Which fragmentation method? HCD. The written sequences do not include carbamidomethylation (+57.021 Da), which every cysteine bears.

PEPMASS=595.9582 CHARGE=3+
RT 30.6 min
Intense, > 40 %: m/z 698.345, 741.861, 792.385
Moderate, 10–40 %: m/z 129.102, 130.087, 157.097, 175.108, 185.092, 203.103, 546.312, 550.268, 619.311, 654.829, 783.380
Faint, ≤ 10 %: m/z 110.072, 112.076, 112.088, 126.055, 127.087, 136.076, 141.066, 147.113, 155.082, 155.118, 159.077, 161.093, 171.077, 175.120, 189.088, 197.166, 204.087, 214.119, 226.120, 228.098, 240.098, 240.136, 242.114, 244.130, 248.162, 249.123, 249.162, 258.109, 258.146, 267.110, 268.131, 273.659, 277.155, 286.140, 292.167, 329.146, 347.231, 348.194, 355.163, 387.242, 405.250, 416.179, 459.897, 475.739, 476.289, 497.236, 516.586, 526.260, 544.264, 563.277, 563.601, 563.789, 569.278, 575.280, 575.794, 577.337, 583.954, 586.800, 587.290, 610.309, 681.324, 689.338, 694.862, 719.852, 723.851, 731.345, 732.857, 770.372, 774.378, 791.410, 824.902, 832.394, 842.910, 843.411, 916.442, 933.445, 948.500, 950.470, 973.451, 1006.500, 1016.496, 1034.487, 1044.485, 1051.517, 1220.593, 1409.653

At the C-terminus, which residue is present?
R = arginine.

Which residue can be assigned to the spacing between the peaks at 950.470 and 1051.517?
The observed gap, 101.047, agrees with the residue mass of threonine (T), 101.048.

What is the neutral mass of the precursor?
1784.853 Da [(m/z − 1.00728) × 3].

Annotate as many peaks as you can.
y1 +R: 175.120
y5: 546.312
y5^2: 273.659
y9: 950.470
y9^2: 475.739
y10 +T: 1051.517
y10^2: 526.260
y11^2 +V: 575.794
y12^2 +S: 619.311
y13^2 +A: 654.829
y14^2 +S: 698.345
y15^2 +S: 741.861
y16^2 +T: 792.385
y17^2 +T: 842.910
b2 +TT: 203.103
y7-17: 731.345
y8-17: 832.394
y9-17: 933.445
y10-17: 1034.487
y12-17: 1220.593
y12-18^2: 610.309
y14-18^2: 689.338
y15-18^2: 732.857
y16-18^2: 783.380
b2-18: 185.092
b3-18: 286.140
a2: 175.108
int(SA-18): 141.066
int(SA): 159.077
int(TS-28): 161.093
int(TS-18): 171.077
int(TS): 189.088
int(ASV-18): 240.136
int(ASV): 258.146
immonium R-17: 112.088
y17^2+i: 843.411

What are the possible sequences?
  TTTSSASVTTTSN[Deamidated]ASGRR (0.99)